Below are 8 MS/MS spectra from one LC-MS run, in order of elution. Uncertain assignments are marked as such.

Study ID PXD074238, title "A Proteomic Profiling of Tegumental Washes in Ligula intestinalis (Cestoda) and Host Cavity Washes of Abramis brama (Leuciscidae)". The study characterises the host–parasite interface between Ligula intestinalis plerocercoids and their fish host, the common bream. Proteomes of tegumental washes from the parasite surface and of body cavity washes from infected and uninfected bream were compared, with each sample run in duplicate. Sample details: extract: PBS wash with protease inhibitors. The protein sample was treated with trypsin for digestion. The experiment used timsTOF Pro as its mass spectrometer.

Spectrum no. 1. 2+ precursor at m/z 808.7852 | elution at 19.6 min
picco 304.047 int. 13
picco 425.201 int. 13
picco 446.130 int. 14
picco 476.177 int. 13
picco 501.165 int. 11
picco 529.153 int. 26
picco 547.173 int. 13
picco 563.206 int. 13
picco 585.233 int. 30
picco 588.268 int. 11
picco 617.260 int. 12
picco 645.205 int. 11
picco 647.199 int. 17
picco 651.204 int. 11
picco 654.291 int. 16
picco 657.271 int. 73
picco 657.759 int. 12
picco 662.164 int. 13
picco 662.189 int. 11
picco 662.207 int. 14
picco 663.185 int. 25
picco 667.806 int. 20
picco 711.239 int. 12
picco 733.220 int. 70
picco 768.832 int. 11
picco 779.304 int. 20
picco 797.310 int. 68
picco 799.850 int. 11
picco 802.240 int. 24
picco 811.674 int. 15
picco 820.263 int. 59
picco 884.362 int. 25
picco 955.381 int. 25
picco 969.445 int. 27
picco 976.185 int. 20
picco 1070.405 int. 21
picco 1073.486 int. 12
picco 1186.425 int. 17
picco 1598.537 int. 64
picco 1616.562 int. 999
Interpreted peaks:
- y3, 425.201
- y4, 585.233
- y6, 797.310
- y7, 884.362
- y8, 955.381
- y9, 1070.405
- y11^2, 657.271
- b2, 304.047
- b4, 547.173
- b5, 662.189
- b6, 733.220
- b7, 820.263
- y6-18, 779.304
- b4-18, 529.153
- b7-18, 802.240
- precursor, 1616.562
- int PDC(+57.02)YD, 651.204
Shortlist:
#1 C(+39.99)C(+57.02)KDDASPDC(+57.02)YDK	90%

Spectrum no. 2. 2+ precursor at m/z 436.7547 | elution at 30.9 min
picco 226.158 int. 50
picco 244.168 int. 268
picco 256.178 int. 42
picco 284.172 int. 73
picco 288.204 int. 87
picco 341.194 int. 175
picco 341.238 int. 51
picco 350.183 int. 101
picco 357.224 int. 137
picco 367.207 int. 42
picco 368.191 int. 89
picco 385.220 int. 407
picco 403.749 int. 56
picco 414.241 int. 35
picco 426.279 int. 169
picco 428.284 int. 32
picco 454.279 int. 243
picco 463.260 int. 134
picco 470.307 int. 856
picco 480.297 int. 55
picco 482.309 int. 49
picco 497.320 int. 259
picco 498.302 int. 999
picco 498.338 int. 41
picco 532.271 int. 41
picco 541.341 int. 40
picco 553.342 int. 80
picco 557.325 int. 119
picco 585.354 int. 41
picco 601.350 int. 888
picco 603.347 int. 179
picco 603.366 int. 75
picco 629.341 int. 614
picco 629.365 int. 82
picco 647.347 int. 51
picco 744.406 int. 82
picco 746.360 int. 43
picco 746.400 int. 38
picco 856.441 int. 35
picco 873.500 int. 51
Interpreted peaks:
- y2, 244.168
- b2, 284.172
- b3, 385.220
- b4, 498.302
- b5, 629.341
- b3-18, 367.207
- b3-17, 368.191
- b4-18, 480.297
- a2, 256.178
- a3, 357.224
- a4, 470.307
- a5, 601.350
Shortlist:
#1 (+27.99)-RVTIMPK	80%
#2 none of these	20%

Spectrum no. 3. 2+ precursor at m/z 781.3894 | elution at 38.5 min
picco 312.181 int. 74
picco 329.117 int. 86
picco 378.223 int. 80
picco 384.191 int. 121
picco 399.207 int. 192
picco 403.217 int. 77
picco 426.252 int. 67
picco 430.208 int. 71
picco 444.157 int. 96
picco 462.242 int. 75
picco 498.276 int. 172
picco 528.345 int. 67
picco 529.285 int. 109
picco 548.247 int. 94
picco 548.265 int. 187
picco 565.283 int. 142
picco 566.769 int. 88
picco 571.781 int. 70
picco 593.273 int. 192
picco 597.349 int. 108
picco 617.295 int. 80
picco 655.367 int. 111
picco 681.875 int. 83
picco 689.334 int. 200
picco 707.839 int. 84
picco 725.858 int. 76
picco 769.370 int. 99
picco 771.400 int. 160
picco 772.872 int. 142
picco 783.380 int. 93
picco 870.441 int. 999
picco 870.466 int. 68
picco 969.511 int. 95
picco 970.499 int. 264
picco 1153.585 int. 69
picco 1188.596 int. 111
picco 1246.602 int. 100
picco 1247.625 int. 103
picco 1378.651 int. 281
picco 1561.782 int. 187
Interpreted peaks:
- y2, 312.181
- y3, 399.207
- y4, 498.276
- y5, 597.349
- y8, 870.441
- y9, 969.511
- y11, 1246.602
- y12^2, 689.334
- b4, 430.208
- b5, 593.273
- precursor-17^2, 772.872
- precursor, 1561.782
Shortlist:
#1 LAMNYVTN(+0.98)GVVSHR	90%

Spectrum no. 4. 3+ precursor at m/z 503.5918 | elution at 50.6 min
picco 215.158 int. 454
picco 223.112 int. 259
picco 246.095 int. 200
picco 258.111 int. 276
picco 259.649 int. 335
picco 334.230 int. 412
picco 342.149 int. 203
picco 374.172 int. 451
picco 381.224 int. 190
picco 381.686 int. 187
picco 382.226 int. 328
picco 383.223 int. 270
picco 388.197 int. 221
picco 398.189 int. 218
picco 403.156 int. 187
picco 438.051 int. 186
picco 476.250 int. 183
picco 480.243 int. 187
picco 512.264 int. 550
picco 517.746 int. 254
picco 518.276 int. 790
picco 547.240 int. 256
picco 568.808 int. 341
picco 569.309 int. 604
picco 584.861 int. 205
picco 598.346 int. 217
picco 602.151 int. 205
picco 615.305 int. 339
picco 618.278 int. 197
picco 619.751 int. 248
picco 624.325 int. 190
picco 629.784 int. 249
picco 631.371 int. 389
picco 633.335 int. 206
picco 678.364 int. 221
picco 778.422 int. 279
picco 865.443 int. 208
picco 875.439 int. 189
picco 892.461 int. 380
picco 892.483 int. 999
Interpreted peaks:
- y3, 381.224
- y4, 518.276
- y4^2, 259.649
- y5, 631.371
- y6, 778.422
- y7, 892.483
- y8^2, 512.264
- y9^2, 568.808
- y10^2, 633.335
- y7-17, 875.439
- y10-18^2, 624.325
- y9^2 iso1, 569.309
Shortlist:
#1 EIELMNFLHHPK isolated at M+1	99%

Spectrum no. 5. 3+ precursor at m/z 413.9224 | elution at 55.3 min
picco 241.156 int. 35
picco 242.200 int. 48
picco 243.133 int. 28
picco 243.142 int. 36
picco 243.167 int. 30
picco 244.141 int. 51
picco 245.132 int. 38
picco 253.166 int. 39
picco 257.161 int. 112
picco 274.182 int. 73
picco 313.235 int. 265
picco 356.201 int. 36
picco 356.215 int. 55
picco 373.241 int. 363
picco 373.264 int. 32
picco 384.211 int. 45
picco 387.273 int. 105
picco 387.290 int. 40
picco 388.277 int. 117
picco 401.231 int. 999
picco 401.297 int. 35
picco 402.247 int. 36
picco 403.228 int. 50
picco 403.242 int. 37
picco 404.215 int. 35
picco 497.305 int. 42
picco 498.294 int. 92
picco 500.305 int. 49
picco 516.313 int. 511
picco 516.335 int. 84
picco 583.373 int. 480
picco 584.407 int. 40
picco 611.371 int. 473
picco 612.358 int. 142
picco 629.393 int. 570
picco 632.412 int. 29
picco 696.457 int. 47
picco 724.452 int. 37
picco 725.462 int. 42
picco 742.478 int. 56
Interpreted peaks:
- y2, 274.182
- y3, 403.228
- y4, 516.313
- y5, 629.393
- y6, 742.478
- b3, 401.231
- b5, 611.371
- b6, 724.452
- y2-17, 257.161
- y4-18, 498.294
- y5-17, 612.358
- y6-17, 725.462
- b2-17, 253.166
- b3-17, 384.211
- a2, 242.200
- a3, 373.241
- a5, 583.373
- a6, 696.457
- int IE, 243.133
- int IM, 245.132
- int IIE, 356.215
Shortlist:
#1 RIMPLIIEVR	99%

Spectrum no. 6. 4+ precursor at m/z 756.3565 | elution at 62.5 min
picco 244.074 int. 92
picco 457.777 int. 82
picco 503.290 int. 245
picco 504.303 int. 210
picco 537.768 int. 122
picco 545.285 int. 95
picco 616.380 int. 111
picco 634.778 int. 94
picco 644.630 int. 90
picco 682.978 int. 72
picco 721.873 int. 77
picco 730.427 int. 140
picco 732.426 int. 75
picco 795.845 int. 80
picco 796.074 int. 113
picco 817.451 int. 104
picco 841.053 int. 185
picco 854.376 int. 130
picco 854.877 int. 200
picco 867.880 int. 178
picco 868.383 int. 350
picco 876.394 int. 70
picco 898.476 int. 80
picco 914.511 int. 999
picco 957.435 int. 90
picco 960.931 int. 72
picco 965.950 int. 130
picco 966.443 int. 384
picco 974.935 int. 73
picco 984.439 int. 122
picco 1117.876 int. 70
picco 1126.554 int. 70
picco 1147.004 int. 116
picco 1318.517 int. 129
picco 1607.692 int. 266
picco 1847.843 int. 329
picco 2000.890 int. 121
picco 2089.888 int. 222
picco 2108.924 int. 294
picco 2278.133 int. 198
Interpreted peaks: no assignments
Shortlist: unknown

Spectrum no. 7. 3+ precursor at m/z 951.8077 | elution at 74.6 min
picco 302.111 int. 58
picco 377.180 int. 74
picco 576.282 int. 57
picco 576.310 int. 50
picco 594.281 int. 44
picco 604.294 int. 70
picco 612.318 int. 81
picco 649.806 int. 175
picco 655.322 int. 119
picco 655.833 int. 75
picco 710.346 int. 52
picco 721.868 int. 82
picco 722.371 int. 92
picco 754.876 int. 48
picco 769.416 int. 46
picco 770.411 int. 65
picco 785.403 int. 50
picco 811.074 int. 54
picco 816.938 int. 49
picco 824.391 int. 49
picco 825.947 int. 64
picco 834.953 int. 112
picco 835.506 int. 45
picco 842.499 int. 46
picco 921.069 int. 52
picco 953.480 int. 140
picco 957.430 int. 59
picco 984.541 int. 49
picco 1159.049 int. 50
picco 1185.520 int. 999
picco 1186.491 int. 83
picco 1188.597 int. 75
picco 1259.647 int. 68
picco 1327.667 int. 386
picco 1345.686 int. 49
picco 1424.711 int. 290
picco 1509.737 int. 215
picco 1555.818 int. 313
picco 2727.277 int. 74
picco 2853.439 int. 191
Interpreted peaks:
- y7, 957.430
- y9, 1185.520
- y10^2, 649.806
- y12^2, 754.876
- b12, 1345.686
- b13^2, 721.868
- b14, 1555.818
- b15^2, 834.953
- y6-18, 824.391
- b12-18, 1327.667
- b13-18, 1424.711
- b15-18^2, 825.947
- b13^2 iso1, 722.371
Shortlist:
#1 IVFHPEFLSSTSPLLPMDYEEFVR	55%
#2 none of these	45%

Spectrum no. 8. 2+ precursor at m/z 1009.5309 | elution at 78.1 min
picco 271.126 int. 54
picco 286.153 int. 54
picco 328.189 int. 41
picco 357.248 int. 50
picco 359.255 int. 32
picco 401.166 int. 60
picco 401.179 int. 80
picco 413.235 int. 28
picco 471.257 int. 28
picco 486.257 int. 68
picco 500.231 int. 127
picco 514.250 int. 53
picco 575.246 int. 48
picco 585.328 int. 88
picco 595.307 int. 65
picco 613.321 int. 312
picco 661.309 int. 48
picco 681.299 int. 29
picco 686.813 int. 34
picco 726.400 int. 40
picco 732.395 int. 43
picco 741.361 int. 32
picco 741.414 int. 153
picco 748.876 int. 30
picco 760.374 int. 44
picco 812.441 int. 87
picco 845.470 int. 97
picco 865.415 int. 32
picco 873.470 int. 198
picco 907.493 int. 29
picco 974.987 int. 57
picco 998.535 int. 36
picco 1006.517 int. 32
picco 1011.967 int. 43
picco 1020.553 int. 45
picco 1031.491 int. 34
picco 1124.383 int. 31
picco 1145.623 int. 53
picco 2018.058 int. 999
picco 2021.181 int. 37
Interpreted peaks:
- y3, 357.248
- y7, 741.414
- y8, 812.441
- y9, 998.535
- b3, 401.166
- b4, 514.250
- b5, 613.321
- b6, 760.374
- b7, 873.470
- b8, 1020.553
- b5-18, 595.307
- a4, 486.257
- a5, 585.328
- a6, 732.395
- a7, 845.470
- precursor, 2018.058
- int DLV, 328.189
Shortlist:
#1 (+27.99)-KEDLVFIFWAPESAPLK	70%
#2 K(+27.99)EDLVFIFWAPESAPLK	15%
#3 none of these	15%